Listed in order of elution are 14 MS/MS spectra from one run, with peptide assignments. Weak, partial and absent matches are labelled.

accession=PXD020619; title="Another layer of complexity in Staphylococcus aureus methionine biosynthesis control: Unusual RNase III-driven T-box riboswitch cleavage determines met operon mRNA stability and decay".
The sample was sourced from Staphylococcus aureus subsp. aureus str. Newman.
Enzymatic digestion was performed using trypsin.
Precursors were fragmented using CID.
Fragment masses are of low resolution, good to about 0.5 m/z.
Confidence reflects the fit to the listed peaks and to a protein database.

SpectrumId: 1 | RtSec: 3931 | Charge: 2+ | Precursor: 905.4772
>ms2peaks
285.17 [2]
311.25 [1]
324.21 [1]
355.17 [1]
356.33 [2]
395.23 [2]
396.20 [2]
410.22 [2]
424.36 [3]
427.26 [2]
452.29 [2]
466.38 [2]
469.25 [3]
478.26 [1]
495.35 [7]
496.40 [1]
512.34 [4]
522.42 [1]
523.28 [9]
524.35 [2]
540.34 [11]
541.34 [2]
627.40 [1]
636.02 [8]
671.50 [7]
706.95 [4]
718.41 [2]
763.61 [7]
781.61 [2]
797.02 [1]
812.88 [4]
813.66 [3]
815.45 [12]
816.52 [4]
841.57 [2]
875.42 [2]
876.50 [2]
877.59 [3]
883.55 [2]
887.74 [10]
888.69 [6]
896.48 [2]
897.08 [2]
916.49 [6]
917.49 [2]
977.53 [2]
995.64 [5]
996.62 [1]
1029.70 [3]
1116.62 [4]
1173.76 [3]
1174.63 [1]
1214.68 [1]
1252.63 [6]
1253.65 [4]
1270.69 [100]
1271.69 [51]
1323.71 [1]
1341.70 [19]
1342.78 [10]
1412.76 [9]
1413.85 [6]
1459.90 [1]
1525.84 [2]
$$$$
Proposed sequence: GQVLAAPGSITPH(cam)TEFK
Reliability: 0.70
Other possibilities: something else, probability 0.30
Fragment annotation:
524.35 y(4)
718.41 y(5)
815.45 y(6)
916.49 y(7)
1029.70 y(8)
1116.62 y(9)
1173.76 y(10)
1270.69 y(11)
636.02 y(11)++
1341.70 y(12)
671.50 y(12)++
1412.76 y(13)
706.95 y(13)++
812.88 y(15)++
469.25 b(5)
540.34 b(6)
995.64 b(11)
1252.63 y(11)-H2O
452.29 b(5)-NH3
523.28 b(6)-NH3
876.50 b(10)-H2O
877.59 b(10)-NH3
977.53 b(11)-H2O
512.34 a(6)
541.34 b(6) isotope
816.52 y(6) isotope
917.49 y(7) isotope
996.62 b(11) isotope
1174.63 y(10) isotope
1271.69 y(11) isotope
1342.78 y(12) isotope
1413.85 y(13) isotope

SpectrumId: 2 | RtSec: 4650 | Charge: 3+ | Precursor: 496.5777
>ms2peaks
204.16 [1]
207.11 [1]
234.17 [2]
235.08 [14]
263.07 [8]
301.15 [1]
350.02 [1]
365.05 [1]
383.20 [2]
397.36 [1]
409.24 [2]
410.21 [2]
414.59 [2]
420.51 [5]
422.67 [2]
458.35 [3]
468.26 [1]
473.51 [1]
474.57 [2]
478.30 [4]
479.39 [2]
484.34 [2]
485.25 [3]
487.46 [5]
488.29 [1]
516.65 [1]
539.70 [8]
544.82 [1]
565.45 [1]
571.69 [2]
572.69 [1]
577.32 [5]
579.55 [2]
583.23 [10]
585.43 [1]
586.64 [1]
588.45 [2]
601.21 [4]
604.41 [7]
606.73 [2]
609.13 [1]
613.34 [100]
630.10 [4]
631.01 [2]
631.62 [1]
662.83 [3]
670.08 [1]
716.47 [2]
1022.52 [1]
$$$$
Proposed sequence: YVFSFKDPNAN(deam)GK
Reliability: 0.85
Other possibilities: YVFSFKDPN(deam)ANGK, probability 0.10
Formula: C69H98N16O21 | Theoretical neutral mass: 1486.7092 Da | Mass error: +1.4 ppm | Organism: Staphylococcus aureus
Fragment annotation under the best match:
601.21 y(6)
716.47 y(7)
539.70 y(10)++
613.34 y(11)++
263.07 b(2)
604.41 y(11)-H2O++
235.08 a(2)

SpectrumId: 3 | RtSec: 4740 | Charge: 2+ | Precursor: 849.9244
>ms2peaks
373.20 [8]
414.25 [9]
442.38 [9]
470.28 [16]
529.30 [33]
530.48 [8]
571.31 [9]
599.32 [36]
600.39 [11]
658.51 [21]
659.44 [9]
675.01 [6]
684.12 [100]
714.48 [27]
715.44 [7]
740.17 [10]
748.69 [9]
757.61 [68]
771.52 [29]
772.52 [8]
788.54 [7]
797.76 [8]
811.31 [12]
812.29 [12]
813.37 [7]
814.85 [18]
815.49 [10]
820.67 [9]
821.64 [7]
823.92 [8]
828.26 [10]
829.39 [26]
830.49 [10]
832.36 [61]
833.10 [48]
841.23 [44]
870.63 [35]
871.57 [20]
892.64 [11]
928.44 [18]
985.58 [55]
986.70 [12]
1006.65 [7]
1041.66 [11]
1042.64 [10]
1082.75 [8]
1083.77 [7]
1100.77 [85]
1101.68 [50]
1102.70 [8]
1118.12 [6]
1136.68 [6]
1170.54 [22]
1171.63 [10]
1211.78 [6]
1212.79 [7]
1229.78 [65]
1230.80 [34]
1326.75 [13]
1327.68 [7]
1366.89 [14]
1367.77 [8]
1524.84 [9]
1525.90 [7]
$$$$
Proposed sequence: GQFHEN(deam)DVIEGVVVR
Reliability: 0.99
Other possibilities: n/a
Formula: C74H115N21O25 | Theoretical neutral mass: 1697.8373 Da | Mass error: -1.8 ppm | Organism: Staphylococcus aureus
Fragment annotation:
373.20 y(3)
529.30 y(5)
658.51 y(6)
771.52 y(7)
870.63 y(8)
985.58 y(9)
1100.77 y(10)
1229.78 y(11)
1366.89 y(12)
684.12 y(12)++
757.61 y(13)++
470.28 b(4)
599.32 b(5)
714.48 b(6)
829.39 b(7)
928.44 b(8)
1041.66 b(9)
1170.54 b(10)
1326.75 b(12)
1524.84 b(14)
1082.75 y(10)-H2O
1211.78 y(11)-H2O
1212.79 y(11)-NH3
675.01 y(12)-H2O++
748.69 y(13)-H2O++
811.31 b(7)-H2O
442.38 a(4)
571.31 a(5)
841.23 prec-H2O++
530.48 y(5) isotope
600.39 b(5) isotope
659.44 y(6) isotope
715.44 b(6) isotope
772.52 y(7) isotope
830.49 b(7) isotope
871.57 y(8) isotope
986.70 y(9) isotope
1101.68 y(10) isotope
1171.63 b(10) isotope
1230.80 y(11) isotope
1327.68 b(12) isotope
1367.77 y(12) isotope
1525.90 b(14) isotope

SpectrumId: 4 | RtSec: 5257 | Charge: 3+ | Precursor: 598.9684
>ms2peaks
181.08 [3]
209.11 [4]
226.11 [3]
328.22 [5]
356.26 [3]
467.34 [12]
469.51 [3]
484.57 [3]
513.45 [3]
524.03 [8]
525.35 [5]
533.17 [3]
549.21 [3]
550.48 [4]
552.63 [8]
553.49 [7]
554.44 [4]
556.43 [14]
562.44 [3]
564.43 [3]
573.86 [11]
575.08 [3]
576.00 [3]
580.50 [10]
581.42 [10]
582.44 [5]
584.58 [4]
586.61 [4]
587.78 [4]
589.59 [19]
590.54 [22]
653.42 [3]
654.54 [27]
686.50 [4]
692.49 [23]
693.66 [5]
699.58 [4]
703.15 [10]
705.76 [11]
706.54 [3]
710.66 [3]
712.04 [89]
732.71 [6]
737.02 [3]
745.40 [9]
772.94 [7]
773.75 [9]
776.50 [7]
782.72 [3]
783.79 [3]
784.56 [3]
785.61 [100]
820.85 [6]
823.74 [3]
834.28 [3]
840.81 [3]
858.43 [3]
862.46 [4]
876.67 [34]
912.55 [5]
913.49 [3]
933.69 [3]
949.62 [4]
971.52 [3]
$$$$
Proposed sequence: (+26)-QAFDDSGDLKPYTIAK
Reliability: 0.75
Other possibilities: something else, probability 0.25
Fragment annotation:
692.49 y(6)
933.69 y(8)
467.34 y(8)++
654.54 y(12)++
712.04 y(13)++
785.61 y(14)++
226.11 b(2)
862.46 b(8)
703.15 y(13)-H2O++
209.11 b(2)-NH3
693.66 y(6) isotope

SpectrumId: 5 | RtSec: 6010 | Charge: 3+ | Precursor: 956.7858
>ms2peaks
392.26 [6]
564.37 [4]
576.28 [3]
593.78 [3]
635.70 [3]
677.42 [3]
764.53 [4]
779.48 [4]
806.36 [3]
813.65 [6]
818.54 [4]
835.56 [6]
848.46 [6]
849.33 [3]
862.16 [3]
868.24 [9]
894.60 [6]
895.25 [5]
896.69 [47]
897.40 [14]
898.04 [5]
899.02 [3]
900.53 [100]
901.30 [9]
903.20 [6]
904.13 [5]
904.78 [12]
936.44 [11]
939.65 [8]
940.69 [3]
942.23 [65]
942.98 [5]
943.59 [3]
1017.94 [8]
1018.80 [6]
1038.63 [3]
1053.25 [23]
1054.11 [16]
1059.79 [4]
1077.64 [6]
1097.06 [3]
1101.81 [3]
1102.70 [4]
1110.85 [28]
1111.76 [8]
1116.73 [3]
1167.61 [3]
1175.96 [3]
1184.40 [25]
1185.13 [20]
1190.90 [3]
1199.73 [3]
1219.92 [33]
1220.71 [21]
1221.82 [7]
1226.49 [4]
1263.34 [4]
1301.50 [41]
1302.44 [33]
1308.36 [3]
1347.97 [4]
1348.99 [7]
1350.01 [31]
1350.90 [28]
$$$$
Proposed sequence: (cam)-LPYAFDALEPHFDKETMEIHHDR
Reliability: 0.85
Other possibilities: something else, probability 0.15
Formula: C129H186N34O39S | Theoretical neutral mass: 2867.3337 Da | Mass error: +0.6 ppm | Organism: Staphylococcus aureus
Fragment annotation:
564.37 y(4)
677.42 y(5)
806.36 y(6)
1038.63 y(8)
1167.61 y(9)
779.48 y(12)++
896.69 y(14)++
1053.25 y(17)++
1110.85 y(18)++
1184.40 y(19)++
1219.92 y(20)++
1301.50 y(21)++
1350.01 y(22)++
900.53 y(22)+++
764.53 b(6)
835.56 b(7)
1077.64 b(9)

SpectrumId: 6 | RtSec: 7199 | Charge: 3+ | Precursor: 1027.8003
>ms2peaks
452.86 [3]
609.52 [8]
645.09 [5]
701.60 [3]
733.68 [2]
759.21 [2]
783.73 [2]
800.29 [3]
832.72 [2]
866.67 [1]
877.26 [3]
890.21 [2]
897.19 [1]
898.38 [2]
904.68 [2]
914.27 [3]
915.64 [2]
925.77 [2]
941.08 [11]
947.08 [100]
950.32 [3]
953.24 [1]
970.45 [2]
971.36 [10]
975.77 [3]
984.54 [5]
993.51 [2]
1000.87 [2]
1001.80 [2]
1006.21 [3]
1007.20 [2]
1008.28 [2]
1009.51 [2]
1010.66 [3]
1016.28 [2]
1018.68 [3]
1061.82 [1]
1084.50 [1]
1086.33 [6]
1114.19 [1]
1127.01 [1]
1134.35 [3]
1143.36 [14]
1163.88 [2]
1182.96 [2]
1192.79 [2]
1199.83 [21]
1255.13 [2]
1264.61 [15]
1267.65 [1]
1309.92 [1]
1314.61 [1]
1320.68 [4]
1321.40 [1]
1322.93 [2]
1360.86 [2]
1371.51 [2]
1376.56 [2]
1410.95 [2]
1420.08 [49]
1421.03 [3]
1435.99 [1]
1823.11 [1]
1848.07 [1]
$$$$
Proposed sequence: (cam)-GEPTLELNDDGGYFDLAPTDLGENC(cam)RR
Reliability: 0.60
Other possibilities: GE(cam)PTLELNDDGGYFDLAPTDLGENC(cam)RR, probability 0.05; something else, probability 0.35
Fragment annotation under the best match:
452.86 y(7)++
609.52 y(10)++
645.09 y(11)++
759.21 y(13)++
832.72 y(14)++
971.36 y(17)++
1086.33 y(19)++
1143.36 y(20)++
1199.83 y(21)++
800.29 y(21)+++
1320.68 y(23)++
1371.51 y(24)++
1420.08 y(25)++
947.08 y(25)+++
1255.13 y(22)-H2O++
941.08 y(25)-H2O+++

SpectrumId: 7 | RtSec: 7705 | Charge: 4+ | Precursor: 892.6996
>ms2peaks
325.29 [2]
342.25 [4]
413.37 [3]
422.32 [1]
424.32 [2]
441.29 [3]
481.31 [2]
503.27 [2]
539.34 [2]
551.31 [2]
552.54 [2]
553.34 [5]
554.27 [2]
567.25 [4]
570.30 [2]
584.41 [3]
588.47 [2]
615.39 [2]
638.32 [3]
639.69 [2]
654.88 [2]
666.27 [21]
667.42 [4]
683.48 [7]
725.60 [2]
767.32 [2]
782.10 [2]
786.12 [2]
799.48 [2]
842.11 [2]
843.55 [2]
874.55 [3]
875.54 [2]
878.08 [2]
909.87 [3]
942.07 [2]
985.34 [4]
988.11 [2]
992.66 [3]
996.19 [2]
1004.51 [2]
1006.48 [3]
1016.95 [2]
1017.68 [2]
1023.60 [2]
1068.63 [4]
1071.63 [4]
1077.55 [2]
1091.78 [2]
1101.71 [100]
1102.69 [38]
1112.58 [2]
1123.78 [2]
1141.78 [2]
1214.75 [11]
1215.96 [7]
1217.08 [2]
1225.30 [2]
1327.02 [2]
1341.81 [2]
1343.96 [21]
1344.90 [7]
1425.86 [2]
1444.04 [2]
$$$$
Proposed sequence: LGFYAPTAGQEASQLASQYALEK(+8)EDYILPGYR(+10)
Reliability: 0.80
Other possibilities: something else, probability 0.20
Fragment annotation:
1017.68 y(17)++
481.31 b(4)
992.66 b(19)++

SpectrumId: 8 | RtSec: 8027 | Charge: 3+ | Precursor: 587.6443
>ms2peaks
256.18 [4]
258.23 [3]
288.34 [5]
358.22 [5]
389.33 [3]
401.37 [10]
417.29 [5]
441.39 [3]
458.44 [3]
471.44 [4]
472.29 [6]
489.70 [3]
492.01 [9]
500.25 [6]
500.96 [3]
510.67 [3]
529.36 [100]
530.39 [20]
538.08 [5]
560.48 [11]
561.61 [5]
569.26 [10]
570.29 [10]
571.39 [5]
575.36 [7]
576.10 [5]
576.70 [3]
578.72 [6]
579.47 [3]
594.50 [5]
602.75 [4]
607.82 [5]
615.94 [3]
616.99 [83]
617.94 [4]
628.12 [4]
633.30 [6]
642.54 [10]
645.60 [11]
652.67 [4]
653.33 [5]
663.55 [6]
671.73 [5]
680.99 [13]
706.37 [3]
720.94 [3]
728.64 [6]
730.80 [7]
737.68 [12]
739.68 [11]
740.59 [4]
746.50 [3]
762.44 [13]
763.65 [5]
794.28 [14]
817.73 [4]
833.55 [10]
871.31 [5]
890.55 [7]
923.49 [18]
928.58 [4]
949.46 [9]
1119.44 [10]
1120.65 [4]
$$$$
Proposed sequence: (cam)-LLDYAEAGDNIGALLR
Reliability: 0.70
Other possibilities: something else, probability 0.30
Fragment annotation:
288.34 y(2)
401.37 y(3)
472.29 y(4)
529.36 y(5)
642.54 y(6)
928.58 y(9)
739.68 y(14)++
633.30 b(5)
762.44 b(6)
833.55 b(7)
890.55 b(8)
1119.44 b(10)
560.48 b(10)++
616.99 b(11)++
645.60 b(12)++
680.99 b(13)++
737.68 b(14)++
794.28 b(15)++
530.39 y(5) isotope

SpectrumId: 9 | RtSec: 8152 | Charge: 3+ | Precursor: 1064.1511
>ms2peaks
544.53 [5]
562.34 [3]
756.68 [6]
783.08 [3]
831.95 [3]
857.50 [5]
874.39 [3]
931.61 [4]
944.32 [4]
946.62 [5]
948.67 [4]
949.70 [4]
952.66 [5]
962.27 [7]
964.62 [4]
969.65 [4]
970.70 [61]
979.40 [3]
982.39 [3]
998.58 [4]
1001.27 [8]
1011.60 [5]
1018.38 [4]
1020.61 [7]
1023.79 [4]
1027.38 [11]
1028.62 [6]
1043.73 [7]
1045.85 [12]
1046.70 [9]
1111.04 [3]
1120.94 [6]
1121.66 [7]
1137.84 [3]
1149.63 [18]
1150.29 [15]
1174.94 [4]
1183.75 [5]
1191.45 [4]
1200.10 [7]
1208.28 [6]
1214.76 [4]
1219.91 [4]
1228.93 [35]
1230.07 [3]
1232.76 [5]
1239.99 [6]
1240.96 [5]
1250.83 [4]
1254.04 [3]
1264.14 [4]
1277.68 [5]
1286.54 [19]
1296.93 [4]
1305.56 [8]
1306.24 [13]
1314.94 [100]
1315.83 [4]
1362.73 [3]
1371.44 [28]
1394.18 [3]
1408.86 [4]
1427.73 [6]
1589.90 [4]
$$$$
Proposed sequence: TSFLIGDGTGMGLPESDYFAFEAC(cam)EYRR at M+1
Reliability: 0.90
Other possibilities: n/a
Formula: C141H205N35O46S2 | Theoretical neutral mass: 3188.4219 Da | Organism: Staphylococcus aureus
Fragment annotation:
970.70 y(15)++
1027.38 y(16)++
1120.94 y(18)++
1149.63 y(19)++
1200.10 y(20)++
1228.93 y(21)++
1286.54 y(22)++
1314.94 y(23)++
1371.44 y(24)++
1427.73 y(25)++
562.34 b(5)
874.39 b(9)-H2O

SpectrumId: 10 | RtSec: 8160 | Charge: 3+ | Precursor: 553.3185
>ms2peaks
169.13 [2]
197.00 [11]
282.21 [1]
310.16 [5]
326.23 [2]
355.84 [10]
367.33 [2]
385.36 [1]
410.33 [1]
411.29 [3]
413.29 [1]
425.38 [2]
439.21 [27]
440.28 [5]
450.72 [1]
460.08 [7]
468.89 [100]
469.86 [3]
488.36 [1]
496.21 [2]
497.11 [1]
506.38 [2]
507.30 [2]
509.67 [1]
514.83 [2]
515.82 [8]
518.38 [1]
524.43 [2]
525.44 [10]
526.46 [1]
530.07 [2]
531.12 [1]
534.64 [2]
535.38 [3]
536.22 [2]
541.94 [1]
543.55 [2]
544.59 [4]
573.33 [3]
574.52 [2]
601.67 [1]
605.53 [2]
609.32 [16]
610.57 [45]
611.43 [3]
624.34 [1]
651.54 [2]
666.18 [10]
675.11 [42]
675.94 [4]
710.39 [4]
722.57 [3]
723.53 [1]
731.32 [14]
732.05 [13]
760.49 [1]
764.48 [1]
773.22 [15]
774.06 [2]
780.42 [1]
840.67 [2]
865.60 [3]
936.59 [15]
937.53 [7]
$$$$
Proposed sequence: (+26)-LGIELGIPEHLVWR
Reliability: 0.80
Other possibilities: something else, probability 0.20
Fragment annotation:
573.33 y(4)
710.39 y(5)
355.84 y(5)++
936.59 y(7)
468.89 y(7)++
525.44 y(8)++
610.57 y(10)++
675.11 y(11)++
731.32 y(12)++
197.00 b(2)
310.16 b(3)
439.21 b(4)
609.32 b(6)
169.13 a(2)
666.18 y(11)-H2O++ or y(11)-NH3++
440.28 b(4) isotope
937.53 y(7) isotope

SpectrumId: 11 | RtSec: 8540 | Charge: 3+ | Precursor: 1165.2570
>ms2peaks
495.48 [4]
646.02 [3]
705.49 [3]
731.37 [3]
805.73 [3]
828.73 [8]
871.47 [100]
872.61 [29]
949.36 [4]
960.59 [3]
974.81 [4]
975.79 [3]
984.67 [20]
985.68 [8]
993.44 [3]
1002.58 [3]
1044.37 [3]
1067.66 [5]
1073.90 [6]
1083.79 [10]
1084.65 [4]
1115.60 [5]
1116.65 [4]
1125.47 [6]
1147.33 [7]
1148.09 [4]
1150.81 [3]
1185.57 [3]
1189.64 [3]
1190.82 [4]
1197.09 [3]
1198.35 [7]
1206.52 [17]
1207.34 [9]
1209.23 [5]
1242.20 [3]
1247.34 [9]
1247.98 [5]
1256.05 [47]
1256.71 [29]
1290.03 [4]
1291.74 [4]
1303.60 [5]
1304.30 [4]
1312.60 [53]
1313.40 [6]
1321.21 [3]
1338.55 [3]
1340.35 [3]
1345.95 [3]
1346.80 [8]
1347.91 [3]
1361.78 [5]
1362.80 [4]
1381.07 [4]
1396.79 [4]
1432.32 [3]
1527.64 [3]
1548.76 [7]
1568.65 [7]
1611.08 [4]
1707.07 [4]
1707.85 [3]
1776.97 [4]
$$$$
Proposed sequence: (+26)-KLNIPIVGIVDTNC(cam)DPDEIDYVIPANDDAIR
Reliability: 0.30
Other possibilities: something else, probability 0.70
Fragment annotation:
871.47 y(8)
984.67 y(9)
1083.79 y(10)
1361.78 y(12)
1345.95 y(24)++
495.48 b(4)
705.49 b(6)
974.81 b(9)
1073.90 b(10)
1290.03 b(12)
1206.52 b(21)++
1256.05 b(22)++
1312.60 b(23)++
1568.65 b(28)++
872.61 y(8) isotope
975.79 b(9) isotope
985.68 y(9) isotope
1084.65 y(10) isotope
1362.80 y(12) isotope

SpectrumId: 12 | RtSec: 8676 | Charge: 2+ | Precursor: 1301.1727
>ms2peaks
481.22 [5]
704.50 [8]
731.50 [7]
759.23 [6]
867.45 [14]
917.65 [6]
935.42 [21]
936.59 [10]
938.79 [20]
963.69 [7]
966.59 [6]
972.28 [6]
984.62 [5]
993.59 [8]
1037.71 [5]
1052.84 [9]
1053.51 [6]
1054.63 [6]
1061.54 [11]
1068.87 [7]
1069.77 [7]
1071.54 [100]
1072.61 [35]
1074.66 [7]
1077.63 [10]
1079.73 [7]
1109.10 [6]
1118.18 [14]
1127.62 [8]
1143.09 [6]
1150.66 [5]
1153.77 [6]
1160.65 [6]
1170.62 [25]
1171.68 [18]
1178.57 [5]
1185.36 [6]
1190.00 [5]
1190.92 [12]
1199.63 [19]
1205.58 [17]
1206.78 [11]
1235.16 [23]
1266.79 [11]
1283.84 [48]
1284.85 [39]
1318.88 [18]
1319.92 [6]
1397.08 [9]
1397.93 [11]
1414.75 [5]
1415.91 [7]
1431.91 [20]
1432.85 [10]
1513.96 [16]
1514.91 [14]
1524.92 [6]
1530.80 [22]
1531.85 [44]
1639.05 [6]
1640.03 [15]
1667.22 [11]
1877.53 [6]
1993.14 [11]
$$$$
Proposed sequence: MSQVFQEINQIIVK(+8)PLDEIYAD
Reliability: 0.99
Other possibilities: n/a
Formula: C111[13C]6H185N25[15N]2O37S | Theoretical neutral mass: 2600.3287 Da | Mass error: +0.8 ppm | Organism: Staphylococcus aureus
Fragment annotation:
481.22 y(4)
935.42 y(8)
1071.54 y(9)
1170.62 y(10)
1283.84 y(11)
1524.92 y(13)
1077.63 b(9)
1205.58 b(10)
1431.91 b(12)
1530.80 b(13)
1053.51 y(9)-H2O
1054.63 y(9)-NH3
867.45 y(15)-H2O++
1069.77 y(18)-H2O++
1414.75 b(12)-NH3
936.59 y(8) isotope
1072.61 y(9) isotope
1171.68 y(10) isotope
1284.85 y(11) isotope
1432.85 b(12) isotope

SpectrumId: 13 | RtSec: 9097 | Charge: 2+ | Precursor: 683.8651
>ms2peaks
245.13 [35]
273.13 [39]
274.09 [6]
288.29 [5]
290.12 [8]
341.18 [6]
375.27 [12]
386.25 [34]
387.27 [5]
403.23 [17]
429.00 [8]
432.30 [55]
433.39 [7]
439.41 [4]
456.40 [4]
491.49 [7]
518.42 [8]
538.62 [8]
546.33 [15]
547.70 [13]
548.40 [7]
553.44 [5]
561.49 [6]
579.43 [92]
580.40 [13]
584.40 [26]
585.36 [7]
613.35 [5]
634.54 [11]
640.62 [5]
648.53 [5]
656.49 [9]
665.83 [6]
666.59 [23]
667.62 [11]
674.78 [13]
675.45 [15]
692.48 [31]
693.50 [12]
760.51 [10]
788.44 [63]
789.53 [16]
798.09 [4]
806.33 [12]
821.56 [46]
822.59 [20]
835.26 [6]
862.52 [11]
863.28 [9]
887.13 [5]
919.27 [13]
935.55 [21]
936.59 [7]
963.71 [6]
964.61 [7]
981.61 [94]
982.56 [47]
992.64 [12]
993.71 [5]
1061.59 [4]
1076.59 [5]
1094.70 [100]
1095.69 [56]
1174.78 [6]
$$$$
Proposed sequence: (+26)-VFLC(cam)EIFGSIR
Reliability: 0.85
Other possibilities: something else, probability 0.15
Theoretical neutral mass: 1365.7115 Da | Mass error: +3.0 ppm | Organism: Staphylococcus aureus
Fragment annotation:
288.29 y(2)
375.27 y(3)
432.30 y(4)
579.43 y(5)
692.48 y(6)
821.56 y(7)
981.61 y(8)
491.49 y(8)++
1094.70 y(9)
273.13 b(2)
386.25 b(3)
546.33 b(4)
788.44 b(6)
935.55 b(7)
992.64 b(8)
561.49 y(5)-H2O
1076.59 y(9)-H2O
1061.59 b(9)-H2O
1174.78 b(10)-H2O
245.13 a(2)
518.42 a(4)
760.51 a(6)
674.78 prec-H2O++
387.27 b(3) isotope
433.39 y(4) isotope
580.40 y(5) isotope
693.50 y(6) isotope
789.53 b(6) isotope
822.59 y(7) isotope
936.59 b(7) isotope
982.56 y(8) isotope
993.71 b(8) isotope
1095.69 y(9) isotope

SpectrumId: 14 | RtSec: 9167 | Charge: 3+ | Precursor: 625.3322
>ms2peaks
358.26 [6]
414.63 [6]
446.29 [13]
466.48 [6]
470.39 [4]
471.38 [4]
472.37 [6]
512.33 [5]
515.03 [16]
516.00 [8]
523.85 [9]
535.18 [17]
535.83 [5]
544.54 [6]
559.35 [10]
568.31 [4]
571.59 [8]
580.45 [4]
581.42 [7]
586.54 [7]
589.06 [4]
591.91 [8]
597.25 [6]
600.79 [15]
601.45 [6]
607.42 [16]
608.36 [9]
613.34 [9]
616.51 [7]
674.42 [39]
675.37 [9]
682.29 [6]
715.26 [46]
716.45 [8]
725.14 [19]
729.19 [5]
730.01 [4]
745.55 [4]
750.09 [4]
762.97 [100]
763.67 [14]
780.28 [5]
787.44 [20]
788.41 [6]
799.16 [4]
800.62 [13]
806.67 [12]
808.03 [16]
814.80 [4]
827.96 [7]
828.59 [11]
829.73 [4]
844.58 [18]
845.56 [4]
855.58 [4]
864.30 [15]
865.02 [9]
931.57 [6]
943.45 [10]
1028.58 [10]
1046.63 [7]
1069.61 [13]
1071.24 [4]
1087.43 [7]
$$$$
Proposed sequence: (+26)-FAILDEIDSGLDIDALK
Reliability: 0.85
Other possibilities: something else, probability 0.15
Theoretical neutral mass: 1872.9721 Da | Mass error: +1.4 ppm | Organism: Staphylococcus aureus
Fragment annotation:
446.29 y(4)
559.35 y(5)
674.42 y(6)
787.44 y(7)
844.58 y(8)
931.57 y(9)
466.48 y(9)++
1046.63 y(10)
523.85 y(10)++
580.45 y(11)++
358.26 b(3)
471.38 b(4)
828.59 b(7)
943.45 b(8)
472.37 b(8)++
600.79 b(11)++
808.03 b(15)++
1028.58 y(10)-H2O
806.67 y(15)-H2O++
568.31 b(5)-H2O
591.91 b(11)-H2O++
715.26 b(13)++ or b(6)
675.37 y(6) isotope
788.41 y(7) isotope
829.73 b(7) isotope
845.56 y(8) isotope